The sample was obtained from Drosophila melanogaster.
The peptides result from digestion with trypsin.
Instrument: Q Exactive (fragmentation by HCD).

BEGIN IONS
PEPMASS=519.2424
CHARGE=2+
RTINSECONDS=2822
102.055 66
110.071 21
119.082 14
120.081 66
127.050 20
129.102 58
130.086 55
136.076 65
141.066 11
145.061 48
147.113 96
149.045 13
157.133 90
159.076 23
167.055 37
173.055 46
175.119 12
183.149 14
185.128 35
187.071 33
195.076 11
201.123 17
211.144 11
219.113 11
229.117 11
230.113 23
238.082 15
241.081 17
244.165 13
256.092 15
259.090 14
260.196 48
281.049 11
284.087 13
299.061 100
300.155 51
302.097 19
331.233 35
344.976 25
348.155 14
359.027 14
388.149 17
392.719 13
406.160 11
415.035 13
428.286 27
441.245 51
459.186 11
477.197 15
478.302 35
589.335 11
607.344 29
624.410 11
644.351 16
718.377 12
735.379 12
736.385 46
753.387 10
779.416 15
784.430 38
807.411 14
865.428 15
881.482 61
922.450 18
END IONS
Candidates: {"N(+0.98)GEEEFAIK": "confident, 99%"}
Modified residues: deamidation on N1; Precursor error: -1.0 ppm; Intensity explained: 43%; Backbone bonds with an ion: 8 of 8; Organism: Drosophila melanogaster; Neutral mass: 1036.470 Da; Order taken from the database: none
Fragment assignments: 147.113 y1 | 120.081 immonium F | 102.055 immonium E | 129.102 y1-18 | 130.086 y1-17 | 145.061 a2 | 260.196 y2 | 736.385 y6 | 173.055 b2 | 331.233 y3 | 478.302 y4 | 607.344 y5 | 302.097 b3 | 922.450 y8 | 388.149 int EEF-18 | 477.197 int EEFA | 865.428 y7 | 348.155 int EFA | 284.087 b3-18 | 718.377 y6-18 | 406.160 int EEF | 589.335 y5-18